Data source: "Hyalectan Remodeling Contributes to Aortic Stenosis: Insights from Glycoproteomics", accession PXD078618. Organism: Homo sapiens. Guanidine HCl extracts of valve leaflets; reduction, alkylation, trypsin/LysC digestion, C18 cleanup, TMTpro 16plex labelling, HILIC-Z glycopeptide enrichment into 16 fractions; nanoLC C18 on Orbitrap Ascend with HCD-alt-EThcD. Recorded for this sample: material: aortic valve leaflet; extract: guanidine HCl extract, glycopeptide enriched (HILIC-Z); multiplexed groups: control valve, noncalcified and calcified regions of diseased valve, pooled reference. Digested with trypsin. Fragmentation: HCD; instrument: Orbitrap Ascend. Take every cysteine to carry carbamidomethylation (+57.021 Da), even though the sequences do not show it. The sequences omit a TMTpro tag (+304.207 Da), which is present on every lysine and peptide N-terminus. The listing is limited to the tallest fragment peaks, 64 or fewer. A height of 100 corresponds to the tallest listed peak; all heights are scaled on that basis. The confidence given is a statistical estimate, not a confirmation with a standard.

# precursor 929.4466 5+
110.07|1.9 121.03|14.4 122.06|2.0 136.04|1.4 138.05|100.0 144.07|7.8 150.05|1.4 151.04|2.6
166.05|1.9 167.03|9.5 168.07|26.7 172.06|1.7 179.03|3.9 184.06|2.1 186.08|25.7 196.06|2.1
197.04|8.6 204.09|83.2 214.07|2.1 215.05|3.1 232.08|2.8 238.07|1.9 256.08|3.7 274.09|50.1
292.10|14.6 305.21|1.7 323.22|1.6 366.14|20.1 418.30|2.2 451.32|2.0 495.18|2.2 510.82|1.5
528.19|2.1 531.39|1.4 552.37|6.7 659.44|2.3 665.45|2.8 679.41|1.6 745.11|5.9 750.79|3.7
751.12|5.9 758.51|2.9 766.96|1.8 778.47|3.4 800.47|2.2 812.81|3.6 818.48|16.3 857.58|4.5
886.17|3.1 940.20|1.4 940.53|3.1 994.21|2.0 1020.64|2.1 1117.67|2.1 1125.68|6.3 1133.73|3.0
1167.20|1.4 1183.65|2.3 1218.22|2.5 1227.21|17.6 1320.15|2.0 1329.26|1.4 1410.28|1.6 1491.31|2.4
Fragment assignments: 110.07 immonium H; 138.05 HexNAc fragment oxonium; 144.07 HexNAc fragment oxonium; 168.07 HexNAc-2H2O oxonium; 186.08 HexNAc-H2O oxonium; 204.09 HexNAc oxonium; 274.09 NeuAc-H2O oxonium; 292.10 NeuAc oxonium; 305.21 intact tag; 366.14 HexHexNAc oxonium; 418.30 b1; 451.32 y1; 528.19 Hex2HexNAc oxonium; 531.39 b2; 552.37 y2; 659.44 b3; 665.45 y3; 679.41 b9++; 750.79 Y0+++; 751.12 Y0+++ M+1; 758.51 b4; 818.48 Y1+++; 857.58 b5; 886.17 Y2+++; 940.20 Y3+++; 940.53 Y3+++ M+1; 994.21 Y4+++; 1020.64 b6; 1125.68 Y0++; 1133.73 b7; 1227.21 Y1++
Proposed sequence: LLQVVYLHSNNITK with an N-glycan of about 2393 Da, composition not settled
P(correct): 90%